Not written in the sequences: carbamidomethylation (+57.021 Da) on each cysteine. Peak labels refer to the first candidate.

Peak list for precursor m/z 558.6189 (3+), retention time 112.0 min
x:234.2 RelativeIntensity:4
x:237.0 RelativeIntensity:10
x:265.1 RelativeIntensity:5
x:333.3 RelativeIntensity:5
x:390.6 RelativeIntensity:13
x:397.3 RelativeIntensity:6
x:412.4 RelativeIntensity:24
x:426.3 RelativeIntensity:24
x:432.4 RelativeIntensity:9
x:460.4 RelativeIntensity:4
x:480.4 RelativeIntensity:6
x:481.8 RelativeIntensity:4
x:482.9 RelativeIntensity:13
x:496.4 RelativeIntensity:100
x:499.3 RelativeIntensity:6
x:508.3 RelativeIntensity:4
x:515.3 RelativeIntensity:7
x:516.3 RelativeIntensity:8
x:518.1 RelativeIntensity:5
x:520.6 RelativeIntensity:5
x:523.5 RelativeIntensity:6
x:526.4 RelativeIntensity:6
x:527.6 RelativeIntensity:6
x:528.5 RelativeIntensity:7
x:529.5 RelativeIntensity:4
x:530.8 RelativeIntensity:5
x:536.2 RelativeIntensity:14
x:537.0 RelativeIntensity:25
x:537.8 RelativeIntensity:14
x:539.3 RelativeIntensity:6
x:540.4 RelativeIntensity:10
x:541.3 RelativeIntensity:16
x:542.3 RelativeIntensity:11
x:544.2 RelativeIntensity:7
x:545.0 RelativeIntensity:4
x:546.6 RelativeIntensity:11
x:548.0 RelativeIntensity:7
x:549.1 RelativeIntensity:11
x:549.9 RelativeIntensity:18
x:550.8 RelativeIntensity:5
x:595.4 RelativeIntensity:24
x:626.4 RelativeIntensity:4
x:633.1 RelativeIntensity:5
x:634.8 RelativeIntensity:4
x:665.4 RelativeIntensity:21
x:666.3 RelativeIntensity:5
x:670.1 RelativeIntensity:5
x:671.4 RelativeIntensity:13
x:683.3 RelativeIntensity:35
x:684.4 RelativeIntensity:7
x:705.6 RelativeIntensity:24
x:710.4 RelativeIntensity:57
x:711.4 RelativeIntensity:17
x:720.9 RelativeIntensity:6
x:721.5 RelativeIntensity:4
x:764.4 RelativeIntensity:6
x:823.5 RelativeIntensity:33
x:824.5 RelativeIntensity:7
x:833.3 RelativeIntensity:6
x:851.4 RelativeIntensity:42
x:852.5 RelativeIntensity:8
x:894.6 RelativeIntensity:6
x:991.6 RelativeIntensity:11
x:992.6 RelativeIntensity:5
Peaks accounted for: y2 +SK at 234.2, y3 +V at 333.3, y4 +V at 432.4, y5 +Y at 595.4, y6 +D at 710.4, y7 +L at 823.5, y7++ at 412.4, y8 +A at 894.6, y9 +P at 991.6, y9++ at 496.4, y12++ +AFE at 670.1, y13++ +A at 705.6, b2 +TY at 265.1, b6 at 683.3, b7++ +P at 390.6, b8 +A at 851.4, b8++ at 426.3, b9++ +L at 482.9, b10++ +D at 540.4, b12++ +YV at 671.4, b13++ +V at 720.9, b14++ +S at 764.4, b6-H2O at 665.4, b6-H2O 13C at 666.3, b6 13C at 684.4, y6 13C at 711.4, y7 13C at 824.5, b8 13C at 852.5, y9 13C at 992.6
Candidate: TYAAFEPALDYVVSK 99%
Mods: none; Chemical formula: C79H116N16O24; Calculated mass: 1672.8348 Da; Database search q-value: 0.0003; Source protein: Carbamoyl phosphate synthase pyrimidine-specific large chain (pyrAB, P25994); Protein's organism: Bacillus subtilis; Order not fixed by the main ion series: T1-Y2, A4-E6

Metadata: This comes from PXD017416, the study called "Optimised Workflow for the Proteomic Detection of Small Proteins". This sample is of Bacillus subtilis subsp. subtilis str. 168 origin. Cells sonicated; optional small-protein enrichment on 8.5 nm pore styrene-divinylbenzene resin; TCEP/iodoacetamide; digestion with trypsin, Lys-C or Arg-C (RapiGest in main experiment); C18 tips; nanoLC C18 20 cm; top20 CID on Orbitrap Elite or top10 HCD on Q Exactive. Sample conditions: strain: 168 trp+; material: cells; extract: Lys-C digest; method: LTQ Orbitrap Elite, CID. The protease used was trypsin. Ion dissociation was performed by CID. Low-resolution MS/MS; allow 0.5 m/z on fragment masses.